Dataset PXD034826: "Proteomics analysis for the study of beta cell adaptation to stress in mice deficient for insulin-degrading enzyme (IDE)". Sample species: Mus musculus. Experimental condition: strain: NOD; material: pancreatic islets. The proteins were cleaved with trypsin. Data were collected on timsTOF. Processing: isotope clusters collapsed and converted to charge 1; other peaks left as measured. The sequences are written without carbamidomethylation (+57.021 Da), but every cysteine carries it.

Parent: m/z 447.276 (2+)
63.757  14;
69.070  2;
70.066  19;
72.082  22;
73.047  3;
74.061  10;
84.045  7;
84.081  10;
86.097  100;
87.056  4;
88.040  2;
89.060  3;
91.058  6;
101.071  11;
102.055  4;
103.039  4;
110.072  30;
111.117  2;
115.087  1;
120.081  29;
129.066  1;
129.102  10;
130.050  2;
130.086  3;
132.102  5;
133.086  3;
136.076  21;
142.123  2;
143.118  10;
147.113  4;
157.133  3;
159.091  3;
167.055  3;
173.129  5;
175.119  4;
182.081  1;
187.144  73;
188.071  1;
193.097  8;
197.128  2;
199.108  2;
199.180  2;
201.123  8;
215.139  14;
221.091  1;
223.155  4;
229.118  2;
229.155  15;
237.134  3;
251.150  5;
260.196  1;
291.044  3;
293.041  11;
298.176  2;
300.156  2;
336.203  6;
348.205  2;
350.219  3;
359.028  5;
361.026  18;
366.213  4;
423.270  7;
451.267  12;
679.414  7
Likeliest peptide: unidentified
Measured neutral mass: 892.537 Da